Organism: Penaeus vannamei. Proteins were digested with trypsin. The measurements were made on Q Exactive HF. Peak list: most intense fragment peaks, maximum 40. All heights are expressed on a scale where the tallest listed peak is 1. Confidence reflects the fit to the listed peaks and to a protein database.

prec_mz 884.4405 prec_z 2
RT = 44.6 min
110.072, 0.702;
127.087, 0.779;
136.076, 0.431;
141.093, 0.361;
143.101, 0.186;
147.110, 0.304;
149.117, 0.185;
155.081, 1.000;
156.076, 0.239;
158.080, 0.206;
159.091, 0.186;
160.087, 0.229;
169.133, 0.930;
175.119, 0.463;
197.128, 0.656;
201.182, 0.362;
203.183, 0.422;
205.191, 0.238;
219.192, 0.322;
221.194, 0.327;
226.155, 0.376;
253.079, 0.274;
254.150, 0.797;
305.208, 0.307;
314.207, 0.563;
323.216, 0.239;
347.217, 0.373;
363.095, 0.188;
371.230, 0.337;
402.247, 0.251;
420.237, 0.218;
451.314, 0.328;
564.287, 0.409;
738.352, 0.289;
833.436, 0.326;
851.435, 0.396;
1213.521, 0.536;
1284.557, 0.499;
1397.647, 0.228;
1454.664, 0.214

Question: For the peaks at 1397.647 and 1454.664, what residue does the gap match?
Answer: Taking the difference yields 57.017, in agreement with glycine (G), residue mass 57.021.

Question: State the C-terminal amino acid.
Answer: The residue is valine (V).

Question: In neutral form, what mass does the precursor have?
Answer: 1766.866 Da, the result of (m/z minus 1.00728) times 2.

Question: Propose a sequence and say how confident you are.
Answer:
#1 (+304.21)-SGDSSLSC(+57.02)DALGPVV [99%]

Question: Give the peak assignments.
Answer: {"y3+": 314.207, "y4+": 371.230, "b3+": 564.287, "b5+": 738.352, "b6+": 851.435, "b9+": 1213.521, "b10+": 1284.557, "b11+": 1397.647, "b12+": 1454.664, "int GPV": 254.150, "int SC(+57.02)D": 363.095, "whole tag": 305.208}

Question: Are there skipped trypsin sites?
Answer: No missed cleavages.

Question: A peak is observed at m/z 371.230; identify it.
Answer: m/z 371.230 = y4+; the last 4 residues (GPVV), charge 1+.